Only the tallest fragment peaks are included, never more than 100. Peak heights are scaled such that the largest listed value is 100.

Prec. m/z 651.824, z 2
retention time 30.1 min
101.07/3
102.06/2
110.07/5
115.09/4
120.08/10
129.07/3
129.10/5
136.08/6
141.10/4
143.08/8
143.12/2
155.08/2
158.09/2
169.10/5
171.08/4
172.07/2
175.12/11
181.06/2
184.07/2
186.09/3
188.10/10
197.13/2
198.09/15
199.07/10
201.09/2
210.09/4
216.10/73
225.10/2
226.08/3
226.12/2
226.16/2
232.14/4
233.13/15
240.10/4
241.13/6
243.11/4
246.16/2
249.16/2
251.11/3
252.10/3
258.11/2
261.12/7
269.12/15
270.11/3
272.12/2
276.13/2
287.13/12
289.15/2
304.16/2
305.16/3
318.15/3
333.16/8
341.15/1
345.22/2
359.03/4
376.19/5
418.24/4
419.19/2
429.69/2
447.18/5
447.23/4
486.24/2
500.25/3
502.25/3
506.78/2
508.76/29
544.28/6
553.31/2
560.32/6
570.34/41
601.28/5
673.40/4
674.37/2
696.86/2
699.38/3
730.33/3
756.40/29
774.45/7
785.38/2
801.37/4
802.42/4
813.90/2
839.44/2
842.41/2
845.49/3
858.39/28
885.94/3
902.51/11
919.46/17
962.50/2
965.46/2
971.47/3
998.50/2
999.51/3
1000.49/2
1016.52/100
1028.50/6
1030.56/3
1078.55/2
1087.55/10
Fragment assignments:
* 101.07 = immonium Q
* 102.06 = immonium E
* 136.08 = immonium Y
* 141.10 = int. AP-CO
* 158.09 = y1-NH3+
* 169.10 = int. AP
* 175.12 = y1+
* 188.10 = a2+
* 198.09 = b2-H2O+
* 199.07 = b2-NH3+
* 216.10 = b2+
* 226.12 = int. PQ
* 232.14 = y2+
* 233.13 = int. PY-CO
* 261.12 = int. PY
* 269.12 = b3-H2O+
* 270.11 = b3-NH3+
* 287.13 = b3+
* 318.15 = int. PYG
* 345.22 = y3+
* 447.18 = int. PYGE
* 500.25 = y9-NH3++
* 508.76 = y9++
* 544.28 = y10++
* 553.31 = y5-NH3+
* 570.34 = y5+
* 699.38 = y6+
* 756.40 = y7+
* 919.46 = y8+
* 998.50 = y9-H2O+
* 1016.52 = y9+
* 1087.55 = y10+
Rank 1: NTAPYGEPQLGR
Reliability: confident, 99%
Modified residues: none
Elemental formula: C56H87N17O19
Share of listed intensity explained: 64%
Backbone bonds with an ion: 9 of 11
Protein match: Polysaccharide biosynthesis protein with aminopeptidase-like domain (FRAAL6242, Q0RCG0)
Position in protein: 395-406
Organism: Frankia alni

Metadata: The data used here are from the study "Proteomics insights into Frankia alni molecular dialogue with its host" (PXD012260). Sampled organism(s): Frankia alni ACN14a. Sample conditions: strain: ACN14a. Protease used: trypsin. Data were collected on Q Exactive.